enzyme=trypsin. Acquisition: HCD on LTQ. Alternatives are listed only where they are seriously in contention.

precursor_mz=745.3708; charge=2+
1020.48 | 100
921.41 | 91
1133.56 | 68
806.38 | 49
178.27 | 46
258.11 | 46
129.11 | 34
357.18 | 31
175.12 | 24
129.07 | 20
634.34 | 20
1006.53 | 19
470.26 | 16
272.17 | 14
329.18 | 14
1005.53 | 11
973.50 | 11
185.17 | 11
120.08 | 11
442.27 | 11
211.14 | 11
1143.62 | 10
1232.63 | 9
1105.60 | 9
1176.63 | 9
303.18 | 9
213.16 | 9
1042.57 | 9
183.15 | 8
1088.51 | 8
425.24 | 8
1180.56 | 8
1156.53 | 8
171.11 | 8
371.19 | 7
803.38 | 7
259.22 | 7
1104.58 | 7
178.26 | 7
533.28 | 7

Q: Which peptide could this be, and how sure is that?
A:
* GAEVLVDGDSMLGAR, secure

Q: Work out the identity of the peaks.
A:
  175.12 y1
  303.18 y3
  634.34 y6
  806.38 y8
  921.41 y9
  1020.48 y10
  1133.56 y11
  1232.63 y12
  129.07 b2
  258.11 b3
  357.18 b4
  470.26 b5
  329.18 a4
  442.27 a5
  171.11 internal-LG
  185.17 internal-VL-CO
  213.16 internal-VL

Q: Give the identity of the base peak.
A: Ion: y10. m/z: 1020.48. Corresponds to the last 10 residues (VDGDSMLGAR), charge 1+.

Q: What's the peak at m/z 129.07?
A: You are looking at b2 at m/z 129.07, which corresponds to the first 2 residues (GA), charge 1+.

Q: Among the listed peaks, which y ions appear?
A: y1, y3, y6, y8, y9, y10, y11 and y12.